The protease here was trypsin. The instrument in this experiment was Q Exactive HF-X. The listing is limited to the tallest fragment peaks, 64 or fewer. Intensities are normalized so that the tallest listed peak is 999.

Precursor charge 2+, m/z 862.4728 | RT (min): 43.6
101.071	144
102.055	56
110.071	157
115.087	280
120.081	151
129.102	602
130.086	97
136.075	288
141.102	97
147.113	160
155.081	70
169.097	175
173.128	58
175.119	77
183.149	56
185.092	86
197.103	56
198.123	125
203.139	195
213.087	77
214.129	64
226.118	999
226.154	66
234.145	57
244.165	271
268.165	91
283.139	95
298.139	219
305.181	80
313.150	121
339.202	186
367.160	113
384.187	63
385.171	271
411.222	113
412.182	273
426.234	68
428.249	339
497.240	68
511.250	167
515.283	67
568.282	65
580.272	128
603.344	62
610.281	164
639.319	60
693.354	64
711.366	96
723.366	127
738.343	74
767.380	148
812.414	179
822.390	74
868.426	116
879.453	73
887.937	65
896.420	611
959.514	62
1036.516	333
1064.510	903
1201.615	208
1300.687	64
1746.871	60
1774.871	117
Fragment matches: 101.07 = imm(Q) | 102.06 = imm(E) | 129.10 = a2 | 130.09 = y1-NH3 | 147.11 = y1 | 234.15 = y2 | 305.18 = y3 | 603.34 = y6 | 959.51 = y9 | 1201.62 = y11 | 1300.69 = y12
Leading candidate: GVGPLVNQENINALASK (0.90)
Molecular formula: C74H126N22O25; Calculated monoisotopic mass: 1722.9264 Da; Precursor error: +2.7 ppm; Backbone bonds with an ion: 7 of 16; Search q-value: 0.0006; Peptide ends: one end was not made by the enzyme